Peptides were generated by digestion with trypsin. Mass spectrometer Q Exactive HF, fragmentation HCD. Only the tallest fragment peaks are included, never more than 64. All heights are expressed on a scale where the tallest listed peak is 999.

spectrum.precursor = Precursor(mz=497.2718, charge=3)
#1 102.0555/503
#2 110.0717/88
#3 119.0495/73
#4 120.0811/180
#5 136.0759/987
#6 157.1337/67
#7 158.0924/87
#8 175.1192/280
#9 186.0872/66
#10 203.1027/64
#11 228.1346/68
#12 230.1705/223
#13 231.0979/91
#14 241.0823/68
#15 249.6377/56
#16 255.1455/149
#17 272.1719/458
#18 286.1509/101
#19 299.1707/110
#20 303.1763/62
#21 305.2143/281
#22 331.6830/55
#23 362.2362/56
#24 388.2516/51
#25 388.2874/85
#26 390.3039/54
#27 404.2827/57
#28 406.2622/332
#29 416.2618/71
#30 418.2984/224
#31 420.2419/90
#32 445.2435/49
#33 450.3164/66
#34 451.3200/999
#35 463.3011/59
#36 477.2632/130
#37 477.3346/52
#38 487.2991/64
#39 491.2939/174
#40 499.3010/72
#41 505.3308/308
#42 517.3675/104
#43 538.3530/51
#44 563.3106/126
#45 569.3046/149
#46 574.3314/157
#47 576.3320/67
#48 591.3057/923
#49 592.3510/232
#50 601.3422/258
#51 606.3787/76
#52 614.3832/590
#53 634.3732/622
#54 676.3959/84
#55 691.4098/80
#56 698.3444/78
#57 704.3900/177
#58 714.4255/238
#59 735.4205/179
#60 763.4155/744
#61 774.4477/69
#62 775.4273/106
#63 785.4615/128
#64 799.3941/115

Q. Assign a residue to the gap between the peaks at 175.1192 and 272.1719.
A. The residue matching the gap of 97.0527 is proline (P), residue mass 97.0528.

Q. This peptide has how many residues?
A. 10 residues.

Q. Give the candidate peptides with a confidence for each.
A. (+304.21)-WTVTEAPEPR
Conf.: confident

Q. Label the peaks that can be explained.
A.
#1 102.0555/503 imm. E
#2 110.0717/88 none
#3 119.0495/73 none
#4 120.0811/180 none
#5 136.0759/987 none
#6 157.1337/67 none
#7 158.0924/87 y1-NH3
#8 175.1192/280 y1
#9 186.0872/66 none
#10 203.1027/64 none
#11 228.1346/68 none
#12 230.1705/223 none
#13 231.0979/91 none
#14 241.0823/68 none
#15 249.6377/56 y4^2+
#16 255.1455/149 y2-NH3
#17 272.1719/458 y2
#18 286.1509/101 none
#19 299.1707/110 none
#20 303.1763/62 none
#21 305.2143/281 cleaved tag
#22 331.6830/55 none
#23 362.2362/56 none
#24 388.2516/51 none
#25 388.2874/85 none
#26 390.3039/54 none
#27 404.2827/57 none
#28 406.2622/332 none
#29 416.2618/71 none
#30 418.2984/224 none
#31 420.2419/90 none
#32 445.2435/49 none
#33 450.3164/66 none
#34 451.3200/999 none
#35 463.3011/59 a1
#36 477.2632/130 none
#37 477.3346/52 none
#38 487.2991/64 none
#39 491.2939/174 b1
#40 499.3010/72 none
#41 505.3308/308 none
#42 517.3675/104 none
#43 538.3530/51 none
#44 563.3106/126 none
#45 569.3046/149 y5
#46 574.3314/157 b2-H2O
#47 576.3320/67 none
#48 591.3057/923 none
#49 592.3510/232 none
#50 601.3422/258 none
#51 606.3787/76 none
#52 614.3832/590 none
#53 634.3732/622 none
#54 676.3959/84 none
#55 691.4098/80 b3
#56 698.3444/78 y6
#57 704.3900/177 none
#58 714.4255/238 none
#59 735.4205/179 none
#60 763.4155/744 none
#61 774.4477/69 b4-H2O
#62 775.4273/106 none
#63 785.4615/128 none
#64 799.3941/115 y7

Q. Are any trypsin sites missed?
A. No, none.

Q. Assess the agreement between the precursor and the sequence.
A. Theoretical m/z = 497.2705, thus error = +2.6 ppm.

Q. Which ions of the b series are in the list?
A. b1 and b3.